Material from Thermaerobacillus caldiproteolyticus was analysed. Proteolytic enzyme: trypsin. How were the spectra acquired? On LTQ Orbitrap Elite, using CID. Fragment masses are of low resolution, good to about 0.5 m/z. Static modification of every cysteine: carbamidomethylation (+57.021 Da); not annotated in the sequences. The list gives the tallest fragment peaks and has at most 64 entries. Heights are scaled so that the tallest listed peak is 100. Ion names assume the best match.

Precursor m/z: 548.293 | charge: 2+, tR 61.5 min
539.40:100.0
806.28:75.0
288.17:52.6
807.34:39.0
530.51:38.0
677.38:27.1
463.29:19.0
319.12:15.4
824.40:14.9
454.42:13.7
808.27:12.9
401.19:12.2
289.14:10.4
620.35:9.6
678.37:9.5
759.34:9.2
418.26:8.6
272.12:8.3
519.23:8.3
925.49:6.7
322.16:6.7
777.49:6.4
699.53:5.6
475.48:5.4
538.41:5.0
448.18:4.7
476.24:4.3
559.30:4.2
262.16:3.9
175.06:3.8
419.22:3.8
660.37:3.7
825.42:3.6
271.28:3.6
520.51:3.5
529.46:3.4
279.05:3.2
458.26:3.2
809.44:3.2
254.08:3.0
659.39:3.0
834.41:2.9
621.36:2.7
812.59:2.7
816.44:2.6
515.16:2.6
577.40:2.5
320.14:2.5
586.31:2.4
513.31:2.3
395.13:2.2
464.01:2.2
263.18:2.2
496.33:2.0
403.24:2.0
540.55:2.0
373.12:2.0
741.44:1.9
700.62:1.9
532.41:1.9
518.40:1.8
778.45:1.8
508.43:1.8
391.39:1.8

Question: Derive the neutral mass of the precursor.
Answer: With 1.00728 as the proton mass, (m/z − 1.00728) × 2 = 1094.571 Da.

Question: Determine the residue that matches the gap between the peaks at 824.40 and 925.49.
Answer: Spacing 101.09 -> threonine (T), residue mass 101.05.

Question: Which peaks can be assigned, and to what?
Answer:
- y1, 175.06
- b3-H2O, 254.08
- y2, 262.16
- b3, 272.12
- y3, 319.12
- b4-H2O or y4-NH3, 401.19
- y4, 418.26
- b4, 419.22
- y9-H2O++, 454.42
- b5-H2O, 458.26
- y9++, 463.29
- b5, 476.24
- y5, 519.23
- parent-H2O++, 539.40
- b6-H2O, 559.30
- b6, 577.40
- y6, 620.35
- y6 13C, 621.36
- y7-H2O, 659.39
- y7, 677.38
- b7, 678.37
- b8-H2O, 759.34
- b8, 777.49
- b8 13C, 778.45
- b9-H2O, 816.44
- y8, 824.40
- y8 13C, 825.42
- b9, 834.41
- y9, 925.49

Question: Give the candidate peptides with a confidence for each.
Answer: GLTFGTTVGSR
Conf.: 99%

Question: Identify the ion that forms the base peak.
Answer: The peak at m/z 539.40 is the ion parent-H2O++, which here means the whole peptide after loss of water.

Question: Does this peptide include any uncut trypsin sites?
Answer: No missed cleavages.

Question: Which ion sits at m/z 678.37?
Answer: mz=678.37; ion=b7; description=the first 7 residues (GLTFGTT), charge 1+

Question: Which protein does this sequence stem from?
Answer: Nitrilase (HNR31_002648, A0A7V9Z867), residues 57 to 67.